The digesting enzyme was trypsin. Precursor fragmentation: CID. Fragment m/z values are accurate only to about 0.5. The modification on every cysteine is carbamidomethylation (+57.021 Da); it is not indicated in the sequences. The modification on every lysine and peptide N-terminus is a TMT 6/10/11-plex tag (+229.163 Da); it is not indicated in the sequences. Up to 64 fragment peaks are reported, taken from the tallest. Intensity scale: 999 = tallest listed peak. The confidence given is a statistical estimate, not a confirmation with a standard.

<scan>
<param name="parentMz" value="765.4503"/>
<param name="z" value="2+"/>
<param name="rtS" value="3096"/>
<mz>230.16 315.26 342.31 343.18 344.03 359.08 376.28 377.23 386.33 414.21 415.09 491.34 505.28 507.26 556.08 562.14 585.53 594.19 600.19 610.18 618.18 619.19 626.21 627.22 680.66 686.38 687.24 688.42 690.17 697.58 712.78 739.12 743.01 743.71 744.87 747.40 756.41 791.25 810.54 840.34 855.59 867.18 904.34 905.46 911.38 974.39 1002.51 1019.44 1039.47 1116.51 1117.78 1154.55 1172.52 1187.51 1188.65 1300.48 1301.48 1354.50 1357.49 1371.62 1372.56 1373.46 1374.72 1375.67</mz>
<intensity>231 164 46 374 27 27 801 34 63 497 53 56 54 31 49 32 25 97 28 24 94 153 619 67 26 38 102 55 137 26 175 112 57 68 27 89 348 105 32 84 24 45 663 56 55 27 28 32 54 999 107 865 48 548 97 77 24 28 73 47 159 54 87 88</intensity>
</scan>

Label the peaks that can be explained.
1116.51 -> y8; 1154.55 -> b9; 376.28 -> y1; 904.34 -> y6; 626.21 -> b4; 1187.51 -> y9; 414.21 -> b2; 343.18 -> b1; 756.41 -> p-H2O 2+; 315.26 -> a1; 619.19 -> y3; 690.17 -> y4; 739.12 -> b5; 791.25 -> y5; 1188.65 -> y9 isotope; 594.19 -> y9 2+; 840.34 -> b6; 627.22 -> b4 isotope; 386.33 -> a2; 905.46 -> y6 isotope; 491.34 -> y2; 911.38 -> b7; 1039.47 -> b8; 415.09 -> b2 isotope; 377.23 -> y1 isotope; 1019.44 -> y7; 1002.51 -> y7-NH3; 359.08 -> y1-NH3

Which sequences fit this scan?
IAPDLTAQDK - 0.99

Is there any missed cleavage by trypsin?
No site was missed.

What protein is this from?
Dihydroorotate dehydrogenase (quinone), mitochondrial (Dhodh, O35435), residues 255 to 264.

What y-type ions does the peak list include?
y1, y2, y3, y4, y5, y6, y7, y8 and y9.